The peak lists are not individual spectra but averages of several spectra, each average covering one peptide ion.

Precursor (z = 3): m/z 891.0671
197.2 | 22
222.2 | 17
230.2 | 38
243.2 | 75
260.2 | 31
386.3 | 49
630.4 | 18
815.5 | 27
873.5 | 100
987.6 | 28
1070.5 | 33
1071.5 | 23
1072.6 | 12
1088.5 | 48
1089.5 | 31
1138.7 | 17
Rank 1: THFQDADDGTPLQHQSSTEQSTQL
Confidence: low
Fragment ions: 243.2 -> y2-NH3 | 386.3 -> b3 | 1088.5 -> b10 | 1070.5 -> b10-H2O or y20-H2O^2 | 260.2 -> y2 | 1089.5 -> b10 isotope | 987.6 -> b9 | 815.5 -> b7 | 222.2 -> b2-NH3

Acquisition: This sample is of Zea mays origin. Fragmentation was done with HCD. Fragment masses are of low resolution, good to about 0.5 m/z.